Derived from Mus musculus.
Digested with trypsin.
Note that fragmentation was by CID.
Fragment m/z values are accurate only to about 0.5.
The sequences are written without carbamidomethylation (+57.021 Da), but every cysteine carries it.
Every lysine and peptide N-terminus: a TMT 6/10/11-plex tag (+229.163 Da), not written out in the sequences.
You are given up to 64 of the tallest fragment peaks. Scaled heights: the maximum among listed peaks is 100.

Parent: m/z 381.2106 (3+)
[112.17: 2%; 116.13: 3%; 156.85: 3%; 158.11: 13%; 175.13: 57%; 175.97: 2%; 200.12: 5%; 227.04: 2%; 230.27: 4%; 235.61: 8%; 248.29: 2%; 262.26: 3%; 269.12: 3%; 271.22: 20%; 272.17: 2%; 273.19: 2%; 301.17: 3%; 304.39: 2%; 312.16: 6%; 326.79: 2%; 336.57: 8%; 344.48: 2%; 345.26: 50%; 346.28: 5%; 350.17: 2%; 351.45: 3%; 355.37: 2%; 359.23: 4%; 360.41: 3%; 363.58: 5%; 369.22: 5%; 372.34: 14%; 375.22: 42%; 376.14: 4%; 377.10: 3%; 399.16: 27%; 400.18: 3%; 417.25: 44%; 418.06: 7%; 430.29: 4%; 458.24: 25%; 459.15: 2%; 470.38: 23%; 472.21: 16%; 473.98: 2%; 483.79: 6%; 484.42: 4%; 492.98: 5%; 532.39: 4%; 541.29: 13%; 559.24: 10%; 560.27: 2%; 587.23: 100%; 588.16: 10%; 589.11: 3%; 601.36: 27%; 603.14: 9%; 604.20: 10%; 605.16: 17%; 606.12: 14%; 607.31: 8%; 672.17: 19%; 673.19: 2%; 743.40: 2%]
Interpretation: ELEAASHR
ID confidence: very high
Bond coverage: 7 of 7 | Protein match: Double zinc ribbon and ankyrin repeat-containing protein 1 (Dzank1, Q8C008) | Taxon: Mus musculus | Observed mass: 1140.610 Da | Order not shown by the fragments: none
Identified fragments:
| m/z | ion |
|---|---|
| 175.13 | y1 |
| 312.16 | y2 |
| 399.16 | y3 |
| 470.38 | y4 |
| 235.61 | y4²⁺ |
| 541.29 | y5 |
| 271.22 | y5²⁺ |
| 359.23 | b1 |
| 472.21 | b2 |
| 601.36 | b3 |
| 336.57 | b4²⁺ |
| 743.40 | b5 |
| 372.34 | b5²⁺ |
| 484.42 | b7²⁺ |
| 158.11 | y1-NH3 |
| 375.22 | parent-H2O³⁺ |
| 400.18 | y3+i |